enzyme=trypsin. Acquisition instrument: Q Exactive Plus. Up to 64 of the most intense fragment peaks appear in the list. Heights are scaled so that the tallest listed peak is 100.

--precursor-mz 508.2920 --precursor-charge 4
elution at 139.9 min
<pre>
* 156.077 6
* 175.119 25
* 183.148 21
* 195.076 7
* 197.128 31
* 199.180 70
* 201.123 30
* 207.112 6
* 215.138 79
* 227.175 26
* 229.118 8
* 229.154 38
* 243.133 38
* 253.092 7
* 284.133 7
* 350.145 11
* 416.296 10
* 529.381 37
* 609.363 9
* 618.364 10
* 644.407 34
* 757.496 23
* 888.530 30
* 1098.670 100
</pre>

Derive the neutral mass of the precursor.
2029.139 Da [(m/z − 1.00728) × 4].

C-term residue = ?
R, that is, arginine.

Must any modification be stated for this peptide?
No, none to report.

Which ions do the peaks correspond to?
175.12 [y_1], 416.30 [y_3], 529.38 [y_4], 644.41 [y_5], 757.50 [y_6], 888.53 [y_7], 1098.67 [y_9], 618.36 [y_10++], 227.18 [b_2], 609.36 [y_10-H2O++], 199.18 [a_2], 201.12 [internal ID-CO], 215.14 [internal LE-CO], 229.12 [internal ID], 243.13 [internal LE], 253.09 [internal DH], 350.15 [internal PDH]

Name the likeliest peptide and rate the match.
ILEINPDHPIMIDLLKR
Conf.: firm, 99%
Other possibilities: none in contention

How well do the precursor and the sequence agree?
theoretical_mz=508.2921; error=-0.3 ppm.

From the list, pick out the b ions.
b2.

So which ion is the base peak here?
m/z 1098.670 is identified as y_9, representing the last 9 residues (PIMIDLLKR), charge 1+.